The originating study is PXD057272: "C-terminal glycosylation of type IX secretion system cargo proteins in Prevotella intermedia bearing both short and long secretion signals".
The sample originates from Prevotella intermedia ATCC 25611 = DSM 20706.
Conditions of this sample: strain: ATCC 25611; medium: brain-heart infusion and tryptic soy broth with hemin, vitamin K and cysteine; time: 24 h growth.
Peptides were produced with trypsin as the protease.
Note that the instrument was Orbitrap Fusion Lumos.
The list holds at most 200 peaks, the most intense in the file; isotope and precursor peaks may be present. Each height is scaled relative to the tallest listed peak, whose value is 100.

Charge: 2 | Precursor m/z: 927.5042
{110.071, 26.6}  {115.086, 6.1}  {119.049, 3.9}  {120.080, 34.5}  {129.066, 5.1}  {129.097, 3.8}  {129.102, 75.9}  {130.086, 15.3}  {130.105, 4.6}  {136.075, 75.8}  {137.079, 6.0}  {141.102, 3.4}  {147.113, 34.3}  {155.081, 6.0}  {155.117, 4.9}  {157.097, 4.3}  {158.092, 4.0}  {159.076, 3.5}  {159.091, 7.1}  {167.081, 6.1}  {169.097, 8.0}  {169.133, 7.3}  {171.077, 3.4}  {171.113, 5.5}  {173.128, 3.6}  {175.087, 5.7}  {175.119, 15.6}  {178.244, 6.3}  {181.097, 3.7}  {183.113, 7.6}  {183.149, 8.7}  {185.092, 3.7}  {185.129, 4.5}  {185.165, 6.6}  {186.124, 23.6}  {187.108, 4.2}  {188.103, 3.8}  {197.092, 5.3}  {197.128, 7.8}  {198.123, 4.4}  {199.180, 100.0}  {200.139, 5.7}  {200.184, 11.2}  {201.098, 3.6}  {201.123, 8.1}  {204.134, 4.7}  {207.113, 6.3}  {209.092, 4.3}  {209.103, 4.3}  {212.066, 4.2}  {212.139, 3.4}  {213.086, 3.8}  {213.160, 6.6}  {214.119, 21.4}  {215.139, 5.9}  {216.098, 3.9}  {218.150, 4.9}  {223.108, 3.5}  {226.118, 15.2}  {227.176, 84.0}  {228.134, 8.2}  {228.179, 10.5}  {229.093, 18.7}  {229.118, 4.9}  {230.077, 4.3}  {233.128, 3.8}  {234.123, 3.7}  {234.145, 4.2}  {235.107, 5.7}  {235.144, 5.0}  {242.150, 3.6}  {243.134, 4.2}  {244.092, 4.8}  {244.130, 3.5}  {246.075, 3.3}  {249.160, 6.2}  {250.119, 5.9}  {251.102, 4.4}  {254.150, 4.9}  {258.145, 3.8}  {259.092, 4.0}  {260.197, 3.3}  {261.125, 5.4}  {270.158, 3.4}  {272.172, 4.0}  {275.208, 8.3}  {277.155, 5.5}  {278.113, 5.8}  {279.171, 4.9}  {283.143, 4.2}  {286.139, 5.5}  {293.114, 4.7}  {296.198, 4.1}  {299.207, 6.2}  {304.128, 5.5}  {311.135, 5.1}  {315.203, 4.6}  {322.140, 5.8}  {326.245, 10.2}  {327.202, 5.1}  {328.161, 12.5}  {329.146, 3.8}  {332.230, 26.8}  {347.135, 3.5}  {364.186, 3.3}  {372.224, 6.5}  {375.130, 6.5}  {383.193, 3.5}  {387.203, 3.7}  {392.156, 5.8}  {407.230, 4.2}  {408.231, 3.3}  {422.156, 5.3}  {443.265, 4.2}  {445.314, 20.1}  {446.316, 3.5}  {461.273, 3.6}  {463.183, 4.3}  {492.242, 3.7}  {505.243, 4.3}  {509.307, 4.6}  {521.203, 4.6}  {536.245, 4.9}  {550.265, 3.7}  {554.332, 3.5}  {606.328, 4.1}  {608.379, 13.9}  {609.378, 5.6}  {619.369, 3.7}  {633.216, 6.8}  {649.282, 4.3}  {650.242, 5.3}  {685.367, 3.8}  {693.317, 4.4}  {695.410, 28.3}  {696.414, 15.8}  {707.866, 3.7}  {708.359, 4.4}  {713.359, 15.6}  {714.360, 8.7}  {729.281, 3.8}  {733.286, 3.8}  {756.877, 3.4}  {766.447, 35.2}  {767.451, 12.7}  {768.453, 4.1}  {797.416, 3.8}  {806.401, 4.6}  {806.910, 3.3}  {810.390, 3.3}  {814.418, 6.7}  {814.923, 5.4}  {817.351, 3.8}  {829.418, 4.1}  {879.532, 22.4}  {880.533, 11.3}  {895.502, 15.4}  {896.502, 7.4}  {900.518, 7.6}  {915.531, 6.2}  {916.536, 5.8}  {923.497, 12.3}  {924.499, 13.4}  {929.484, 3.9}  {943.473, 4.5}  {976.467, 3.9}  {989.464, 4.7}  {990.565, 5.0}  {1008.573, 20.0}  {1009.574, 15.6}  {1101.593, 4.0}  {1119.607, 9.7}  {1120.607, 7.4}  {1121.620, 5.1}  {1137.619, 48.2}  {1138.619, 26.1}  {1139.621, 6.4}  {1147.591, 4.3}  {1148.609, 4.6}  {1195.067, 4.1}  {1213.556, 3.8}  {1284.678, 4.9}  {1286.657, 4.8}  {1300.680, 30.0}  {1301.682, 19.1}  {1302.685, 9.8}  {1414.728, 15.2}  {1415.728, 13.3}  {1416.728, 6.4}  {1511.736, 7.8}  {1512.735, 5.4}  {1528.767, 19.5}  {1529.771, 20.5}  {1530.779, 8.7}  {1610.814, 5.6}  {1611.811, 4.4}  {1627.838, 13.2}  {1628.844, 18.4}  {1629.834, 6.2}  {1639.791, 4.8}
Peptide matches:
* LIVNNYEELASYLGKK 0.99
Modified residues: none; Chemical formula: C85H136N20O26; Monoisotopic mass: 1852.9935 Da; Explained intensity: 64%; Cleavages seen: 14 of 15; Measured neutral mass: 1852.994 Da
Interpreted peaks:
y1-H2O	129.102
y1-NH3	130.086
y1-H2O isotope	130.105
imm. Y	136.075
imm. Y isotope	137.079
y1	147.113
internal AS	159.076
internal LG	171.113
internal LA	185.129
internal IV-CO	185.165
internal GK	186.124
a2	199.180
a2 isotope	200.184
internal NN-CO	201.098
internal IV	213.160
internal VN	214.119
internal EL-CO	215.139
internal SY-CO	223.108
b2	227.176
b2 isotope	228.179
internal NN	229.093
internal EL	243.134
internal YL-CO	249.160
internal NY-CO	250.119
internal SY	251.102
internal EE	259.092
y2	275.208
internal YL	277.155
internal NY	278.113
internal YE	293.114
internal LGK	299.207
internal ASY-H2O	304.128
y3-NH3	315.203
internal ASY	322.140
b3	326.245
internal IVN	327.202
internal VNN	328.161
y3	332.230
internal SYL	364.186
internal NNY	392.156
internal YEE	422.156
y4	445.314
y4 isotope	446.316
internal NNYE	521.203
b5	554.332
y5	608.379
y5 isotope	609.378
y6	695.410
y6 isotope	696.414
y12^2	707.866
y7	766.447
y7 isotope	767.451
y7 2nd isotope	768.453
y14^2	814.418
y14^2 isotope	814.923
b7-NH3	829.418
y8	879.532
y8 isotope	880.533
y9-H2O	990.565
y9	1008.573
y9 isotope	1009.574
y10-H2O	1119.607
y10-H2O isotope	1120.607
y10-H2O 2nd isotope	1121.620
y10	1137.619
y10 isotope	1138.619
y10 2nd isotope	1139.621
y11	1300.680
y11 isotope	1301.682
y11 2nd isotope	1302.685
y12	1414.728
y12 isotope	1415.728
y12 2nd isotope	1416.728
y13-NH3	1511.736
y13-NH3 isotope	1512.735
y13	1528.767
y13 isotope	1529.771
y13 2nd isotope	1530.779
y14-NH3	1610.814
y14-NH3 isotope	1611.811
y14	1627.838
y14 isotope	1628.844
y14 2nd isotope	1629.834
Further peaks fit a co-eluting peptide: ARLDAGEPLPQYFKDYPVLYAGPAK (3+), giving y2 218.150, y4 372.224, y5 443.265, y6 606.328, b7 713.359, y9 915.531, b9 923.497, b11 1148.609